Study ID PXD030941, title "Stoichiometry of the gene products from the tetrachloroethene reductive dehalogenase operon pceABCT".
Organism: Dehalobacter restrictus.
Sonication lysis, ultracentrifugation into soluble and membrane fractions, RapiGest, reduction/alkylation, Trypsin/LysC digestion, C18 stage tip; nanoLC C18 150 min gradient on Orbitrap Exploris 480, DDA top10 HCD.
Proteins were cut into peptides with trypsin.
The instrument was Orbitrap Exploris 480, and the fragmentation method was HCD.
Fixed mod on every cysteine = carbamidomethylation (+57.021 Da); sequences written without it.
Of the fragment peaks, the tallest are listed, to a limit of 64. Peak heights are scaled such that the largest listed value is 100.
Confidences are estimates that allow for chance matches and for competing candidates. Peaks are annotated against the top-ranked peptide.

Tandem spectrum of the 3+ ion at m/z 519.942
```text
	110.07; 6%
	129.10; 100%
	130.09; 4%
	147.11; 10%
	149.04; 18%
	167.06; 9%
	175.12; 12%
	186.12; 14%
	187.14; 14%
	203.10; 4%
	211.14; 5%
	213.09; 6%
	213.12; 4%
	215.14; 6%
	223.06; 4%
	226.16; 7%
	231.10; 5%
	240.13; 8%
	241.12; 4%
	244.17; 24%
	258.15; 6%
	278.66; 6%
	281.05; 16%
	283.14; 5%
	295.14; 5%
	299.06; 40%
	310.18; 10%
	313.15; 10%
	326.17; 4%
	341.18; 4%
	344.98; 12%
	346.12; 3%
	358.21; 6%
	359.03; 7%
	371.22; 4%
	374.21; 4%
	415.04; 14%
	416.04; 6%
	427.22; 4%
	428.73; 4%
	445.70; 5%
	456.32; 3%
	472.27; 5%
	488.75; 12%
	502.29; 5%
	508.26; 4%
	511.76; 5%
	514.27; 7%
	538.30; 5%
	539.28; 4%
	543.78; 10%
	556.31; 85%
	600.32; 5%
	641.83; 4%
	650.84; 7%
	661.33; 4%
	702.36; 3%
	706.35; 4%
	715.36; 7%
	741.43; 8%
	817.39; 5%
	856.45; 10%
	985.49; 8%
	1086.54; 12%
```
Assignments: 147.11 y_1 +K | 244.17 y_2 +P | 358.21 y_3 +N | 556.31 y_5 +PT | 278.66 y_5++ | 741.43 y_7 +GK | 371.22 y_7++ | 856.45 y_8 +D | 428.73 y_8++ | 985.49 y_9 +E | 1086.54 y_10 +T | 543.78 y_10++ | 600.32 y_11++ +L | 650.84 y_12++ +T | 715.36 y_13++ +E | 258.15 b_2 +KE | 472.27 b_4 +TL | 702.36 b_6 +TE | 817.39 b_7 +D | 706.35 b_13++ | 129.10 y_1-H2O | 130.09 y_1-NH3 | 226.16 y_2-H2O | 538.30 y_5-H2O | 539.28 y_5-NH3 | 641.83 y_12-H2O++ | 240.13 b_2-H2O | 241.12 b_2-NH3 | 341.18 b_3-H2O | 514.27 precursor-NH3+++ | 186.12 internal-GK | 187.14 internal-TL-CO | 203.10 internal-ET-CO | 213.09 internal-ET-H2O | 215.14 internal-TL | 231.10 internal-ET | 295.14 internal-PTN-H2O | 313.15 internal-PTN | 346.12 internal-TED
Sequence: KETLTEDGKPTNPK [99%]
Modifications: none | Formula: C66H112N18O25 | Calculated mass: 1556.8046 Da | Cleavages seen: 11 of 13 | Source protein: Chromosome segregation protein ParM (GQ588_07230, A0A857DGK6) | Location: 183-196 | Protein's organism: Dehalobacter restrictus | Peptide ends: one end was not made by the enzyme